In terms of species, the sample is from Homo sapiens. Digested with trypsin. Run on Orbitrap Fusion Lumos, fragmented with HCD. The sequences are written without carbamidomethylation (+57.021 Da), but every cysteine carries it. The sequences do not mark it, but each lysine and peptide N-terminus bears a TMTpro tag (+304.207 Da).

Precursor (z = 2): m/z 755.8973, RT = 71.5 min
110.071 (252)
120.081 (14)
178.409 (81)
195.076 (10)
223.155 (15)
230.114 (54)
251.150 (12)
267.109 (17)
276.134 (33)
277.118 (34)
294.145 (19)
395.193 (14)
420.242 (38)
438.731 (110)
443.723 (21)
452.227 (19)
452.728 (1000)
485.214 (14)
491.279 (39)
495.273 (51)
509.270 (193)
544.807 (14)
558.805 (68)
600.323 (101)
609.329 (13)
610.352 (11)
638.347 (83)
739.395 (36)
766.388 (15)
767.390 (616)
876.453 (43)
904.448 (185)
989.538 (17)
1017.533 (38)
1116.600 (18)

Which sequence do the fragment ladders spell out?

The uncharged mass of the precursor at m/z 755.8973 (2+) is 1509.780 Da.

b series from the N-terminal end, starting value H+ (1.007):
b1 420.242: +419.235 = D with the terminal +304.21
b2 491.279: +71.037 = A
b3 638.347: +147.068 = F
b4 767.390: +129.043 = E
b5 904.448: +137.058 = H
b6 1017.533: +113.085 = L/I
b7 1116.600: +99.067 = V
Between the last b ion and the whole peptide (MH+ - H2O): 376.18 = residues not identified by this step

The steps fix DAFEHLV{376.18}, where a mass stands for residues that they leave open. Any L could be I.

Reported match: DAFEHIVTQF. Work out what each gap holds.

The gap of 376.18 is TQF, calculated 376.175.
Its calculated mass is 1509.779 Da, and the precursor gives 1509.780.

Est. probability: 99%
Interpreted peaks: 294.145 y2 +QF | 395.193 y3 +T | 420.242 b1 +D | 491.279 b2 +A | 638.347 b3 +F | 767.390 b4 +E | 904.448 b5 +H | 452.728 b5^2+ | 1017.533 b6 +I | 509.270 b6^2+ | 1116.600 b7 +V | 558.805 b7^2+ | 609.329 b8^2+ +T | 276.134 y2-H2O | 277.118 y2-NH3 | 443.723 b5-H2O^2+ | 600.323 b8-H2O^2+ | 610.352 a3 | 739.395 a4 | 876.453 a5 | 989.538 a6 | 223.155 int. HI-CO | 230.114 int. TQ | 251.150 int. HI | 267.109 int. EH | 485.214 int. AFEH | 110.071 H immonium | 120.081 F immonium